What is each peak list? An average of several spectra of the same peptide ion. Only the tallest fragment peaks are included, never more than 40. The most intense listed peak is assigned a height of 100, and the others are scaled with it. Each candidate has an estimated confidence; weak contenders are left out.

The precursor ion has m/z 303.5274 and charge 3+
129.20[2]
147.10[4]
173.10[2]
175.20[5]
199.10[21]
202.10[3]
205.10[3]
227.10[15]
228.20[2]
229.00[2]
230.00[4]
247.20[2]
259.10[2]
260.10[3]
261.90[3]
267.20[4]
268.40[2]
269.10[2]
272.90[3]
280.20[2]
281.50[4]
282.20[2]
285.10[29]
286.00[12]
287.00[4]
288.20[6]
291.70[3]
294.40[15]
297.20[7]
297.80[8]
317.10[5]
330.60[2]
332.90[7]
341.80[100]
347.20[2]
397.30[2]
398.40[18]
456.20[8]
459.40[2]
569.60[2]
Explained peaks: 341.80 (y(6)(2+)) | 285.10 (y(5)(2+)) | 199.10 (a(2)) | 398.40 (y(7)(2+)) | 227.10 (b(2) or b(4)(2+)) | 456.20 (y(4)) | 175.20 (y(1))
Leading candidate: IIILSHGR
Certainty: 99%
PTMs: none
Elemental formula: C41H73N13O10
Share of listed intensity explained: 60%
Bonds covered: 5 of 7
Protein match: UPF0616 protein C1687.04 (SPAC1687.04, O94450)
Location: 386-393
Residues whose order the peaks leave open: S5-G7

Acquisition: Sample: Schizosaccharomyces pombe. Fragmentation | CID. Fragments were measured at unit resolution, so match them within 0.5 m/z.